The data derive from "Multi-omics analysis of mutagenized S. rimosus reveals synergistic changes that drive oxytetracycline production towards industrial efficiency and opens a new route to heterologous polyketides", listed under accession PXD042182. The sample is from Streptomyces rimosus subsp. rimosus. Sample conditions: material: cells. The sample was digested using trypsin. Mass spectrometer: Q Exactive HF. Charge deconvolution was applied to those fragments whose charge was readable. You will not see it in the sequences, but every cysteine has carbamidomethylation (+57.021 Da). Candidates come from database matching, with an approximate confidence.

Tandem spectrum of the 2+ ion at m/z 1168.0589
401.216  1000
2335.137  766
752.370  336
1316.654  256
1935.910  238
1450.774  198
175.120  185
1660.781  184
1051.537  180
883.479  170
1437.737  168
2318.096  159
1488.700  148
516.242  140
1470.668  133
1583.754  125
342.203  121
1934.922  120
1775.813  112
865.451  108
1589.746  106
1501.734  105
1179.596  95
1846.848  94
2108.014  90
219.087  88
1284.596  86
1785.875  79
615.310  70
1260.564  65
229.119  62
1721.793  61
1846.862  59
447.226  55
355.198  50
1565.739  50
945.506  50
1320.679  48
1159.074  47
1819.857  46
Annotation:
  175.120 y1
  401.216 y3
  516.242 y4
  615.310 y5
  752.370 y6
  865.451 y7
  1051.537 y8
  1179.596 y9
  1316.654 y10
  1488.700 y12
  1589.746 y13
  1660.781 y14
  1775.813 y15
  1846.848 y16
  229.119 b2
  342.203 b3
  1284.596 b12
  1470.668 b13
  1583.754 b14
  1934.922 b17
  1565.739 b14-H2O
  447.226 internal DLFA
  1935.910 b17+i
Suggested sequence: IDLFADATGDHQWIHVDPER
Estimated confidence: 0.99
Elemental formula: C104H151N29O33 | Calculated monoisotopic mass: 2334.1029 Da | Mass error: +0.1 ppm | Intensity explained: 64% | Backbone bonds with an ion: 16 of 19 | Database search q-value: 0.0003 | From protein: Enoyl-CoA hydratase 1 (SRIMR7_32880, A0ABY3Z9X7) | Species: Streptomyces rimosus | Observed mass: 2334.103 Da | Residues whose order the peaks leave open: I1-D2, G9-D10, P18-E19